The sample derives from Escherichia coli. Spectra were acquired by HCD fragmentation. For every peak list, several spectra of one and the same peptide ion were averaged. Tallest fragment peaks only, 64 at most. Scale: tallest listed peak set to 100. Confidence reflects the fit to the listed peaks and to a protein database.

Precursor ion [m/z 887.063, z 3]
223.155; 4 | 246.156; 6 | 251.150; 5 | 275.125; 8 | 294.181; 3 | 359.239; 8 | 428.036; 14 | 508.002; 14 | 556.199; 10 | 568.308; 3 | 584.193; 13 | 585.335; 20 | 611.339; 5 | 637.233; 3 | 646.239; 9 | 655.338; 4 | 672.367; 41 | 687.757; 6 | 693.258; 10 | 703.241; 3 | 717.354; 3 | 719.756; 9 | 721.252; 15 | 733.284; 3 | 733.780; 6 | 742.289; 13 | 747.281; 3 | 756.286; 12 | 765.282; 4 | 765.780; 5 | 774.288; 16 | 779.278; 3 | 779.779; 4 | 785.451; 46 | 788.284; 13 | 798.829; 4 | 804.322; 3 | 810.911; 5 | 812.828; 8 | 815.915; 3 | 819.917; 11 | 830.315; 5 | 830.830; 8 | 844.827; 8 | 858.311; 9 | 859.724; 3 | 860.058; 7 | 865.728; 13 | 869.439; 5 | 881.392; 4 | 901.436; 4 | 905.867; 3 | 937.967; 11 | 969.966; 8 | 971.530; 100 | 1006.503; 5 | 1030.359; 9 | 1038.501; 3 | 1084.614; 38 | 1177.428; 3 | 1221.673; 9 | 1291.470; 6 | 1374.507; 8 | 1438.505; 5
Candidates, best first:
  SDEDHHHGDFNM[Oxidation]HLWLSPEIAR	99%
Calculated mass: 2658.1670 Da | Cleavages seen: 14 of 21 | From protein: High-affinity zinc uptake system protein ZnuA (znuA, P39172) | Residues: 131-152 | Species: Escherichia coli
Annotated peaks:
m/z 971.530: y8
m/z 785.451: y7
m/z 672.367: y6
m/z 1084.614: y9
m/z 585.335: y5
m/z 721.252: b6
m/z 788.284: b13++
m/z 584.193: b5
m/z 865.728: parent-CH4SO+++
m/z 937.967: y16-CH4SO++
m/z 556.199: a5
m/z 693.258: a6
m/z 646.239: b11++
m/z 1030.359: b9
m/z 1221.673: y10
m/z 858.311: b7
m/z 719.756: b12++
m/z 275.125: HH internal
m/z 1374.507: b12-CH4SO
m/z 359.239: y3
m/z 844.827: b14++
m/z 969.966: y16++
m/z 1291.470: b11
m/z 246.156: y2
m/z 1438.505: b12
m/z 251.150: HL internal
m/z 1006.503: y17-CH4SO++
m/z 611.339: y10++
m/z 830.315: a7
m/z 869.439: y15-CH4SO++
m/z 881.392: parent-NH3+++
m/z 901.436: y15++
m/z 655.338: y6-NH3
m/z 779.779: b13-NH3++
m/z 223.155: HL-CO internal
m/z 637.233: b11-H2O++
m/z 1038.501: y17++
m/z 568.308: y5-NH3
m/z 703.241: b6-H2O
m/z 779.278: b13-H2O++
m/z 1177.428: b10